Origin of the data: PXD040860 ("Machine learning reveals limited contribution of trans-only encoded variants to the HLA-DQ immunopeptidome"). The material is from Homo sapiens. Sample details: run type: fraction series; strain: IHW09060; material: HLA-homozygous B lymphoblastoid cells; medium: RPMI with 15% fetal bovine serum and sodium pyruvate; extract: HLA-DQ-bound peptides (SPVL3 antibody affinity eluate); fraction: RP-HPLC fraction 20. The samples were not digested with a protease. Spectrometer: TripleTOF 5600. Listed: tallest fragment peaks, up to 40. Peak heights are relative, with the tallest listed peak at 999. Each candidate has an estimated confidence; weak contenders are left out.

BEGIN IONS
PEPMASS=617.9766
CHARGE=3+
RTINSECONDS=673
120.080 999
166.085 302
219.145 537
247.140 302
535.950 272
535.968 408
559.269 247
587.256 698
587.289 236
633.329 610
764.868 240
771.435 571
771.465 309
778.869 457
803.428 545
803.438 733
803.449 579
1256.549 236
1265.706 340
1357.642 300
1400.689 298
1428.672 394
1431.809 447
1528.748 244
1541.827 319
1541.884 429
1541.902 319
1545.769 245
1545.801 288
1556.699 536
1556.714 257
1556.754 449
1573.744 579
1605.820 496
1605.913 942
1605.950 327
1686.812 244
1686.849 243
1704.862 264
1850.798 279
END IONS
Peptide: WDRETRSARDTAQIF
Confidence in the match: tentative, 60%
Neutral mass: 1850.908 Da
Marked peaks:
  120.080 F immonium
  587.256 b4
  633.329 y11 2+
  1573.744 b13
  778.869 b13-NH3 2+
  1428.672 b12-NH3
  166.085 y1
  1357.642 b11-NH3
  1556.714 b13-NH3
  559.269 a4
  1545.769 a13
  1686.849 b14
  1256.549 b10-NH3